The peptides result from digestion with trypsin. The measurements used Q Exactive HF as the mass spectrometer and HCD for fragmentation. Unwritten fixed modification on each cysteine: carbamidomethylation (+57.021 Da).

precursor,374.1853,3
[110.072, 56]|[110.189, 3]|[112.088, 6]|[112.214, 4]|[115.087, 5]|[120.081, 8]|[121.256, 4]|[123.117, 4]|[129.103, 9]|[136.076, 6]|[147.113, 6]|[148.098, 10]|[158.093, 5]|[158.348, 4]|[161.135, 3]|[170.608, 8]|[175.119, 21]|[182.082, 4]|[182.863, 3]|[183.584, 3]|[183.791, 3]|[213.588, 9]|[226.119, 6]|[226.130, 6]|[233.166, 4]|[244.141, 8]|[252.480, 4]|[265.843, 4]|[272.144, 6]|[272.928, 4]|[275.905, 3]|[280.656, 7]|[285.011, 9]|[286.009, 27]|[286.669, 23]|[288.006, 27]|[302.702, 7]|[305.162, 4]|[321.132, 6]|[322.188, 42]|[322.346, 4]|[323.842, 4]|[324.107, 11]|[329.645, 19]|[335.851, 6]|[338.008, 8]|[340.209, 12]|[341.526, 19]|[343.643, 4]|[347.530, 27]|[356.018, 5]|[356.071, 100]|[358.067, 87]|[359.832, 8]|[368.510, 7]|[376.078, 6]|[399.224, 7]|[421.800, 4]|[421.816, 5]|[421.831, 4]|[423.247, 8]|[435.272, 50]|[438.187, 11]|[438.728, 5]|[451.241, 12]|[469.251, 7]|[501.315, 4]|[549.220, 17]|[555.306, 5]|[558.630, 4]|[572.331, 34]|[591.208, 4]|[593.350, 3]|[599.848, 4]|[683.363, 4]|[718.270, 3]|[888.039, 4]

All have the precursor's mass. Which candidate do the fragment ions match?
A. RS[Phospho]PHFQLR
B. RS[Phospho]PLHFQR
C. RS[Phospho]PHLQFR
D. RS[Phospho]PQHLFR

Result: D, RS[Phospho]PQHLFR. Matching b and y ions: 3 for A, 3 for B, 4 for C and 9 for D.

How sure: 99%
Fragment assignments:
  110.072 immonium H
  112.088 immonium R-NH3
  120.081 immonium F
  158.093 y_1-NH3
  175.119 y_1
  226.130 b_2-H3PO4
  286.669 y_4(2+)
  305.162 y_2-NH3
  322.188 y_2
  324.107 b_2
  341.526 p-H3PO4(3+)
  343.643 b_5(2+)
  368.510 p-NH3(3+)
  399.224 y_6(2+)
  435.272 y_3
  451.241 b_4-H3PO4
  549.220 b_4
  555.306 y_4-NH3
  572.331 y_4
  683.363 y_5-NH3